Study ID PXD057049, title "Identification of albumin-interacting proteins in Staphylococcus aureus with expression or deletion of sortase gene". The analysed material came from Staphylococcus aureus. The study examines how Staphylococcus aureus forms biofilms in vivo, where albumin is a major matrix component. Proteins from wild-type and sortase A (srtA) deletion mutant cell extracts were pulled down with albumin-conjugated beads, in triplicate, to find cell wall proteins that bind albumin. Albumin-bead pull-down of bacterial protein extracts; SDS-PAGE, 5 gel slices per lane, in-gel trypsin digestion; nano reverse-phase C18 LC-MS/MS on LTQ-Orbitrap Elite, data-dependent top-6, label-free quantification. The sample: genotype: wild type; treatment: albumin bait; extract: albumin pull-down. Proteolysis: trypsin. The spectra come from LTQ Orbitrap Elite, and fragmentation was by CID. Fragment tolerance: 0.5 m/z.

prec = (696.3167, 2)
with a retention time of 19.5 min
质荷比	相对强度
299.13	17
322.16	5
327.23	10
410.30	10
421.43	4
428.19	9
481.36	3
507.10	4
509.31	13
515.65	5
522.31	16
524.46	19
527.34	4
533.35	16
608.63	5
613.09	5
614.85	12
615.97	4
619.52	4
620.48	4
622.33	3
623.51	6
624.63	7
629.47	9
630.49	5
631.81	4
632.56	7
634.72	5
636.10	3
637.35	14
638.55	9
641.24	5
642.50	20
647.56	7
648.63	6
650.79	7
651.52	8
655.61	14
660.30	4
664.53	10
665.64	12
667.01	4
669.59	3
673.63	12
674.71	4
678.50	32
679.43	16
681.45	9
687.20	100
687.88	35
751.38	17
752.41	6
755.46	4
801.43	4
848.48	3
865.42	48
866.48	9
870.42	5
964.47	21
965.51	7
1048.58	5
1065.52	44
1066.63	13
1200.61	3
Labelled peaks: 322.16 y2, 522.31 y4, 637.35 y5, 751.38 y6, 865.42 y7, 964.47 y8, 1065.52 y9, 533.35 y9++, 614.85 y10++, 327.23 b2, 428.19 b3, 527.34 b4, 641.24 b5, 755.46 b6, 870.42 b7, 848.48 y7-NH3, 1048.58 y9-NH3, 524.46 y9-H2O++, 410.30 b3-H2O, 509.31 b4-H2O, 1200.61 b10-NH3, 299.13 a2, 687.20 precursor-H2O++, 752.41 y6 M+1, 866.48 y7 M+1, 965.51 y8 M+1, 1066.63 y9 M+1
Putative IDs:
- YYTVNNDSIM(+15.99)R, firm, 99%
Modified residues: oxidation on M10
Formula: C59H90N16O21S
Theoretical neutral mass: 1390.6187 Da
Mass error: +0.1 ppm
Share of listed intensity explained: 59%
Bonds covered: 8 of 10
Protein's organism: Staphylococcus aureus
Neutral mass: 1390.619 Da
Residues the ladder does not order: S8-I9, M10-R11